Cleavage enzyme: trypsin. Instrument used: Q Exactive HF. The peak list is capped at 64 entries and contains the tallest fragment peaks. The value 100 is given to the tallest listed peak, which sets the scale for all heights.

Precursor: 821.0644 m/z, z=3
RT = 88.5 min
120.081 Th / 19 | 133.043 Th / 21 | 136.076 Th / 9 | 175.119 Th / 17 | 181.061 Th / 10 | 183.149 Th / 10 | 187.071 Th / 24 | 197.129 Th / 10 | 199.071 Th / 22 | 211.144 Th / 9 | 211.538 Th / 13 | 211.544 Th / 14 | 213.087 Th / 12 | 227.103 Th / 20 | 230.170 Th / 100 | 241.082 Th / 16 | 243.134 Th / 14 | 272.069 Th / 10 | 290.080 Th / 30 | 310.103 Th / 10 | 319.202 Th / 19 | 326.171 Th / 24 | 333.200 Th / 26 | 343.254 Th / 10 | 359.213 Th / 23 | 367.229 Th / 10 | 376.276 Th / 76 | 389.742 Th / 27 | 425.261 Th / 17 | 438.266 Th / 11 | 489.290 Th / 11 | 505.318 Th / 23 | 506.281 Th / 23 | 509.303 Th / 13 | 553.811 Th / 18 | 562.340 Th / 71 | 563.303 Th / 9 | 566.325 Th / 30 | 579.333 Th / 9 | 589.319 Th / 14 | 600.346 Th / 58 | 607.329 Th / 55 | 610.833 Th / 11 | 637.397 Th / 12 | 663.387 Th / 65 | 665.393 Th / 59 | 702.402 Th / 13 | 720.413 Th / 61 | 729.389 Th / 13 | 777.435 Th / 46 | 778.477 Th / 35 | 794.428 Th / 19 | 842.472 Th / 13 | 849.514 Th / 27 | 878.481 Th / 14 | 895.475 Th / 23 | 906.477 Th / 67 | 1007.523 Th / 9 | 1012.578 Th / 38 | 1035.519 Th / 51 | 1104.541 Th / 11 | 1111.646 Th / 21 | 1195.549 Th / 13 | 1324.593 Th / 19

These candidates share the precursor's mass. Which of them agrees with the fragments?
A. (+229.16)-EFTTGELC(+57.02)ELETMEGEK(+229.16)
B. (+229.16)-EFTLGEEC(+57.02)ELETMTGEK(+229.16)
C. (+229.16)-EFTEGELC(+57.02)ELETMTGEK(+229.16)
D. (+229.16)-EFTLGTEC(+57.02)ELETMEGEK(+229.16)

Best fit: B
b and y ions with a match: 7 for A, 15 for B, 12 for C and 10 for D.

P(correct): 99%
Labelled peaks:
376.28: y(1)
505.32: y(2)
562.34: y(3)
663.39: y(4)
794.43: y(5)
895.48: y(6)
359.21: b(1)
506.28: b(2)
607.33: b(3)
720.41: b(4)
777.44: b(5)
906.48: b(6)
1035.52: b(7)
1195.55: b(8)
1324.59: b(9)
589.32: b(3)-H2O
702.40: b(4)-H2O
579.33: a(3)
878.48: a(6)
1007.52: a(7)
187.07: GE internal
243.13: EL internal
272.07: EC(+57.02)-H2O internal
290.08: EC(+57.02) internal
120.08: Imm-F
133.04: Imm-C(cam)
230.17: whole tag